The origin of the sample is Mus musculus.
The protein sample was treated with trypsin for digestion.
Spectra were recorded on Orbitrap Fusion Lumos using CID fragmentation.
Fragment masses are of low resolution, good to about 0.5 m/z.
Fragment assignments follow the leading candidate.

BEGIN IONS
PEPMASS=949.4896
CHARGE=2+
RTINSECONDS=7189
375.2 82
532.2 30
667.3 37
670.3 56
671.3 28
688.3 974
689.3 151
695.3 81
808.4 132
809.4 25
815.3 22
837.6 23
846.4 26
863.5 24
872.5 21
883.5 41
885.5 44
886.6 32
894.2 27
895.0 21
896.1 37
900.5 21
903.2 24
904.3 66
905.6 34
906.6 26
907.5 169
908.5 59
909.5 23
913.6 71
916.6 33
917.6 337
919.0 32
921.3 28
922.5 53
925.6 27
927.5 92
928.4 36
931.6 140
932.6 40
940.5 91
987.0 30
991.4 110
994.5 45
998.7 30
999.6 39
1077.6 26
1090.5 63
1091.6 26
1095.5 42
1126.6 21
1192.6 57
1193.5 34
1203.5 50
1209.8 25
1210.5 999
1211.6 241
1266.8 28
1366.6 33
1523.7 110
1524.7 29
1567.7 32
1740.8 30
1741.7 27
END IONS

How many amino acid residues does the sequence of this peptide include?
The peptide is 15 residues long.

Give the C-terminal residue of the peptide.
Arginine (R).

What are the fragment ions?
- y3, 375.2
- b3, 532.2
- a4, 667.3
- y6-H2O, 670.3
- y6, 688.3
- y6 isotope, 689.3
- b4, 695.3
- b5, 808.4
- b5 isotope, 809.4
- y8, 904.3
- b6, 907.5
- b6 isotope, 908.5
- precursor-H2O++, 940.5
- y9, 991.4
- b7, 994.5
- b8-H2O, 1077.6
- y10, 1090.5
- y10 isotope, 1091.6
- b8, 1095.5
- b9-H2O, 1192.6
- b9, 1210.5
- b9 isotope, 1211.6
- y12, 1366.6
- b12, 1523.7
- b12 isotope, 1524.7
- y14, 1567.7

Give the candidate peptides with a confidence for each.
(+229.16)-TSNYLVSTDPTDLSR (prob. 99%)